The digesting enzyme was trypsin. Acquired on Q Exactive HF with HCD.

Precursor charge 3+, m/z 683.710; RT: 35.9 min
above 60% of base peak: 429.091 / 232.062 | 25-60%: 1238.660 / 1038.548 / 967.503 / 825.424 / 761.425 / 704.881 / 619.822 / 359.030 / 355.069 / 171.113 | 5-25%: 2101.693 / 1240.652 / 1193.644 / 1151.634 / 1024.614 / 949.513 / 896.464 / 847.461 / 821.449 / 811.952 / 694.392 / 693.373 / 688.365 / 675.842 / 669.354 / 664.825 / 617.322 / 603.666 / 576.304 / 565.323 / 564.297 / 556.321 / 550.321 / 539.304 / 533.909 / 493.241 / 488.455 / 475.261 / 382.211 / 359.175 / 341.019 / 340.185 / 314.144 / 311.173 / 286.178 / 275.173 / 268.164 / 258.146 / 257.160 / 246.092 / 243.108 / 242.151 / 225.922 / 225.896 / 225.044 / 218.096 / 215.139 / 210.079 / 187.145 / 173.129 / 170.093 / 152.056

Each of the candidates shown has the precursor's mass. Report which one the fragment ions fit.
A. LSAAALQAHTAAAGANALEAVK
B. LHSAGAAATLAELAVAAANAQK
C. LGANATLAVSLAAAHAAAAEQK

C, which is LGANATLAVSLAAAHAAAAEQK.

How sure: 99%
Peak labels: b2 (171.113) | b3 (242.151) | internal GAN (243.108) | y2-H2O (257.160) | y2-NH3 (258.146) | internal ATL-H2O (268.164) | y2 (275.173) | internal ATL (286.178) | internal GANA (314.144) | y12^2+ (576.304) | y6 (617.322) | y13^2+ (619.822) | y14^2+ (669.354) | y7 (688.365) | b8-H2O (694.392) | y15^2+ (704.881) | y16^2+ (761.425) | y17^2+ (811.952) | y8 (825.424) | y18^2+ (847.461) | y9 (896.464) | y10 (967.503) | y11 (1038.548) | y12 (1151.634) | y13 (1238.660)